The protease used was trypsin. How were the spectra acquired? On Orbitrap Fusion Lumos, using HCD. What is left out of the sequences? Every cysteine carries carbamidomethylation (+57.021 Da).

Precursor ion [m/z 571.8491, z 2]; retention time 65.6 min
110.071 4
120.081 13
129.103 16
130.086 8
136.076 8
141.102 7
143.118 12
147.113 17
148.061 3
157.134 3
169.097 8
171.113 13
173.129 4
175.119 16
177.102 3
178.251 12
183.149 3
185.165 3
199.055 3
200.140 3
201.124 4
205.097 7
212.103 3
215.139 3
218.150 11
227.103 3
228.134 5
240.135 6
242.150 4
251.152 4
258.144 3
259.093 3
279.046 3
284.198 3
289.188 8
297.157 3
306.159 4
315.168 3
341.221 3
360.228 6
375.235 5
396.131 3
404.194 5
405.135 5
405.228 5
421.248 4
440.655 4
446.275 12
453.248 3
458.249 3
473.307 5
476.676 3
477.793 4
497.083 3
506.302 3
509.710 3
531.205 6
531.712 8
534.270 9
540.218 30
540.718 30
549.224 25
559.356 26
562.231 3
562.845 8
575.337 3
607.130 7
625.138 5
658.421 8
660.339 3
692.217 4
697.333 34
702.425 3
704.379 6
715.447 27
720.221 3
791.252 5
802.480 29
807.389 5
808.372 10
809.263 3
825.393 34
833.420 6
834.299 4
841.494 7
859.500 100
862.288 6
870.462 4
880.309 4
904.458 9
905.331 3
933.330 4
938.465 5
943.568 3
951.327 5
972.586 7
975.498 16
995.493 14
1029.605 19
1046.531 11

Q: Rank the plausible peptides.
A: LGIGSGVLATVR (0.99)

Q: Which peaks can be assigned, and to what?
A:
* 143.12 = a2
* 171.11 = b2
* 175.12 = y1
* 228.13 = int(GIG)
* 240.14 = int(IGS-H2O)
* 258.14 = int(IGS)
* 284.20 = b3
* 315.17 = int(GIGS)
* 341.22 = b4
* 375.24 = y3
* 421.25 = y9-H2O++
* 446.28 = y4
* 477.79 = y10-H2O++
* 506.30 = y11-H2O++
* 559.36 = y5
* 562.85 = precursor-H2O++
* 658.42 = y6
* 715.45 = y7
* 802.48 = y8
* 841.49 = y9-H2O
* 859.50 = y9
* 972.59 = y10
* 1029.61 = y11
Looks chimeric with: FGIQYEVMR, charge 2, m/z 571.79; its peaks: b2 205.10, y2 306.16, y3 405.23, y4 534.27, y5 697.33, y6 825.39, y8 995.49